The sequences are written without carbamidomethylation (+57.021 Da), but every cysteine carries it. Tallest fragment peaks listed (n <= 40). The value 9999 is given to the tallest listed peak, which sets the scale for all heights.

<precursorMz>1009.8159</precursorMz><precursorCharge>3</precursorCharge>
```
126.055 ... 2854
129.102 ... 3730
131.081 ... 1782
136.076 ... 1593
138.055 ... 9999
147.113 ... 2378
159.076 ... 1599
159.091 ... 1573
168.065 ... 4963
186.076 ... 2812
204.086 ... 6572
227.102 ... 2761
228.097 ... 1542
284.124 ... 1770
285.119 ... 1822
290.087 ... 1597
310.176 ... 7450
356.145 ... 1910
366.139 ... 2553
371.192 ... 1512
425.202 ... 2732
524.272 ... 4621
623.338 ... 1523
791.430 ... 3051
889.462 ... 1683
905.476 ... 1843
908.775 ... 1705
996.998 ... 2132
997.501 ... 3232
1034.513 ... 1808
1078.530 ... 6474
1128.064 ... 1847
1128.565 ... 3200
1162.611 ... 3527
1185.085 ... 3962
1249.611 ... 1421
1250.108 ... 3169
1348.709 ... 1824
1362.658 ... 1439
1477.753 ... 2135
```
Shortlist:
* GTSGPEENVYSEWLESVKENPAVVDYK selected as M+1	near certain, 99%
Modified residues: none | Formula: C134H200N32O48 | Monoisotopic mass: 3025.4193 Da | Explained intensity: 69% | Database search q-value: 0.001 | Source protein: Complement component C6 (C6, E9Q6D8) | Position in protein: 460-486 | Species: Mus musculus | Neutral mass: 3026.426 Da (M+1 peak) | Residues the ladder does not order: G1-T2, S3-G4, P5-E6, S11-L14, S16-V17, P21-A22
Labelled peaks:
```
126.055 ... 2854 [unknown]
129.102 ... 3730 [y1-H2O+]
131.081 ... 1782 [a2+]
136.076 ... 1593 [imm(Y)]
138.055 ... 9999 [unknown]
147.113 ... 2378 [y1+]
159.076 ... 1599 [b2+]
159.091 ... 1573 [imm(W)]
168.065 ... 4963 [unknown]
186.076 ... 2812 [unknown]
204.086 ... 6572 [unknown]
227.102 ... 2761 [internal-PE]
228.097 ... 1542 [b3-H2O+]
284.124 ... 1770 [internal-GPE]
285.119 ... 1822 [b4-H2O+]
290.087 ... 1597 [unknown]
310.176 ... 7450 [y2+]
356.145 ... 1910 [internal-PEE]
366.139 ... 2553 [unknown]
371.192 ... 1512 [unknown]
425.202 ... 2732 [y3+]
524.272 ... 4621 [y4+]
623.338 ... 1523 [y5+]
791.430 ... 3051 [y7+]
889.462 ... 1683 [unknown]
905.476 ... 1843 [y8+]
908.775 ... 1705 [unknown]
996.998 ... 2132 [y17++]
997.501 ... 3232 [y17++ isotope]
1034.513 ... 1808 [y9+]
1078.530 ... 6474 [y18++]
1128.064 ... 1847 [y19++]
1128.565 ... 3200 [y19++ isotope]
1162.611 ... 3527 [y10+]
1185.085 ... 3962 [y20++]
1249.611 ... 1421 [y21++]
1250.108 ... 3169 [y21++ isotope]
1348.709 ... 1824 [y12+]
1362.658 ... 1439 [y23++]
1477.753 ... 2135 [y13+]
```

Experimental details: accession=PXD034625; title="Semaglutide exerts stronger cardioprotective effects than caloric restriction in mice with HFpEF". The sample under study is from Mus musculus. Proteins from plasma digested with trypsin, peptides fractionated offline (Dionex Ultimate 3000), separated by Easy-nLC 1200 and measured on Orbitrap Exploris 480 or Q Exactive HF; DDA library runs, DIA for samples. Sample details: material: blood plasma. Peptides were produced with trypsin as the protease. Acquired with HCD fragmentation.